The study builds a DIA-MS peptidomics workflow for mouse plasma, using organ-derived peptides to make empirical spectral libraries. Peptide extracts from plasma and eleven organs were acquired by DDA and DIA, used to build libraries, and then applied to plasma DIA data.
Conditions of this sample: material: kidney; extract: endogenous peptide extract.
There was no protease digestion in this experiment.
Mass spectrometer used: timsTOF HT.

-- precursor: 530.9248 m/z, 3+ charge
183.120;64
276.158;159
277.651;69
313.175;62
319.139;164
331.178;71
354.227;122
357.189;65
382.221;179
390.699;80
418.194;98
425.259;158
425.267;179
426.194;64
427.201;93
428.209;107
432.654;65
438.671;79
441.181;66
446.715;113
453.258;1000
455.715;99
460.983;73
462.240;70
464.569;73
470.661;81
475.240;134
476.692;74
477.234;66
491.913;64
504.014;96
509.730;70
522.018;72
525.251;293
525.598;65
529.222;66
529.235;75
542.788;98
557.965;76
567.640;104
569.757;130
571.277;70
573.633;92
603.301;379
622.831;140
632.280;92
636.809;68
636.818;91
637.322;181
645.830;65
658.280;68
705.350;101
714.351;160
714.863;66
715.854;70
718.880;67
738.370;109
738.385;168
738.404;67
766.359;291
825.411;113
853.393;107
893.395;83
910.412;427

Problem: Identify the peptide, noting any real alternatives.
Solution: RPQAPMGSYQRHY [99%]

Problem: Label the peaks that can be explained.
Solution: 319.14 is y2 | 354.23 is a3 | 382.22 is b3 | 418.19 is y6-18^2 | 425.26 is a4 | 427.20 is y6^2 | 446.72 is y7-18^2 | 453.26 is b4 | 455.72 is y7^2 | 475.24 is y3 | 525.25 is precursor-17^3 | 569.76 is y9^2 | 603.30 is y4 | 636.82 is b11^2 | 705.35 is b12^2 | 738.37 is b7 | 766.36 is y5 | 825.41 is b8 | 853.39 is y6 | 893.40 is y7-17 | 910.41 is y7